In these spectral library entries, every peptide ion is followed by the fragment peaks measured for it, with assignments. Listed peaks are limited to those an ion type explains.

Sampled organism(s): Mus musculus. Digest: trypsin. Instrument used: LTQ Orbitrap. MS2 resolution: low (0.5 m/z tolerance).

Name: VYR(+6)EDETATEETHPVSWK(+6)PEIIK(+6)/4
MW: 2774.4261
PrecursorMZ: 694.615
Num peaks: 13
602.89 541 y15+++
605.36 324 y5
723.72 250 y12++
779.50 183 y13-H2O++
788.25 384 y13++
798.38 279 b6
852.67 500 y14++
875.31 154 b22+++
899.31 234 b7
903.81 999 y15++
938.80 286 y16++
970.22 344 b8
1009.99 268 b17-H2O++
Confidence: confident

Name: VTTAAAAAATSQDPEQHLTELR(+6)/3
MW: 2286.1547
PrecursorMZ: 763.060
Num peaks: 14
586.14 66 b7
657.19 113 b8
686.38 244 y11++
690.27 999 y20-H2O+++
728.41 92 b9
729.76 490 y12++
780.21 220 y13++
815.99 546 y14++
829.26 51 b10
851.41 533 y15++
886.73 407 y16++
922.43 458 y17++
957.91 357 y18++
1044.09 562 y20++
Confidence: confident

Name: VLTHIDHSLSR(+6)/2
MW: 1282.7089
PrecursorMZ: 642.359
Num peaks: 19
268.26 40 y2
381.42 48 y3
433.40 49 b4-H2O
451.37 100 b4
468.38 132 y4
485.93 449 y8++
527.41 177 y9-H2O++
536.41 910 y9++
564.45 161 b5
592.84 93 y10++
605.42 577 y5
633.33 999 parent-H2O++
679.42 214 b6
720.36 583 y6
815.50 44 y7-H2O
833.54 408 y7
834.53 71 y7 iso1
970.53 160 y8
1071.69 104 y9
Confidence: confident

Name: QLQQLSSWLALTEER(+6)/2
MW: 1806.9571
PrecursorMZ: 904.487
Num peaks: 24
310.24 69 y2
439.20 225 y3
481.21 63 b4-NH3
540.35 352 y4
593.34 72 b5-H2O
594.27 140 b5-NH3
611.22 78 b5
653.31 352 y5
681.25 81 b6-NH3
724.35 551 y6
837.37 242 y7
895.40 999 parent-H2O++
1023.43 234 y8
1084.55 128 b9
1110.43 259 y9
1137.35 79 b10-H2O
1179.41 61 y10-H2O
1197.53 586 y10
1250.48 89 b11-H2O
1268.38 229 b11
1310.55 86 y11
1369.57 79 b12
1438.60 79 y12
1566.63 107 y13
Confidence: confident

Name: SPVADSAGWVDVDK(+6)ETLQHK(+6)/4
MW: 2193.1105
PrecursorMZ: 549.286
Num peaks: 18
442.04 249 y11+++ or a5
470.16 66 b5
523.09 374 y13+++
575.71 61 y15+++
612.73 962 y10++
632.10 120 y5
637.80 298 y17+++
662.55 999 y11++
670.80 414 y18+++
685.18 136 b8
755.30 181 y12++
783.85 368 y13++
819.57 83 y14++
853.24 59 b9-H2O
863.07 83 y15++
871.17 147 b9
872.23 64 b9 iso1
920.32 108 y16++
Confidence: confident